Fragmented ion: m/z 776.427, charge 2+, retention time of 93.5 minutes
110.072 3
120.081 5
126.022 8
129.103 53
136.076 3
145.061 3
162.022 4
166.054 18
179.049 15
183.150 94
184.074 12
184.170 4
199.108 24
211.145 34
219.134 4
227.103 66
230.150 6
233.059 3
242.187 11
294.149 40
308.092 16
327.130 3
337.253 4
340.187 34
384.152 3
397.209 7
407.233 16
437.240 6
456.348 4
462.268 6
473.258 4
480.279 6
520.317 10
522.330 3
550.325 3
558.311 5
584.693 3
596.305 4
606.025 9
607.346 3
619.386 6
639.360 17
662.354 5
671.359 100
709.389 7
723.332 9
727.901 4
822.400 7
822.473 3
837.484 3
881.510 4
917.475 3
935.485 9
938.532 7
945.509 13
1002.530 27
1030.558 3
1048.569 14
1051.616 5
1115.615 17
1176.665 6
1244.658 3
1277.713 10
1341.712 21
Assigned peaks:
166.054: y1+ +M[+15.9949]
294.149: y2+ +K
407.233: y3+ +L
520.317: y4+ +L
619.386: y5+ +V
945.509: y8+ +PND
473.258: y8++
1002.530: y9+ +G
1115.615: y10+ +L
558.311: y10++
1244.658: y11+ +E
1341.712: y12+ +P
671.359: y12++
727.901: y13++ +I
211.145: b2+ +PI
437.240: b4+ +PE
550.325: b5+ +L
607.346: b6+ +G
230.150: y2-CH4SO+
881.510: y8-CH4SO+
938.532: y9-CH4SO+
1051.616: y10-CH4SO+
1277.713: y12-CH4SO+
639.360: y12-CH4SO++
662.354: y12-H2O++
183.150: a2+
522.330: a5+
199.108: int. PE-CO
227.103: int. PE
242.187: int. LK
327.130: int. PND
340.187: int. IPE
384.152: int. GPND
397.209: int. PELG
Rank 1: PIPELGPNDVLLKM[+15.9949]
Est. probability: 99%
Elemental formula: C70H118N16O21S
Bond coverage: 11 of 13
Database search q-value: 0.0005
Measured neutral mass: 1550.839 Da
Residues whose order the peaks leave open: P7-D9

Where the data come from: The analysed material came from Mus musculus. Sample conditions: material: liver; strain: C57BL/KS; genotype: Lepr db/+; health: lean control; time: age 15 weeks. There was no protease digestion in this experiment. The spectra were recorded with HCD fragmentation.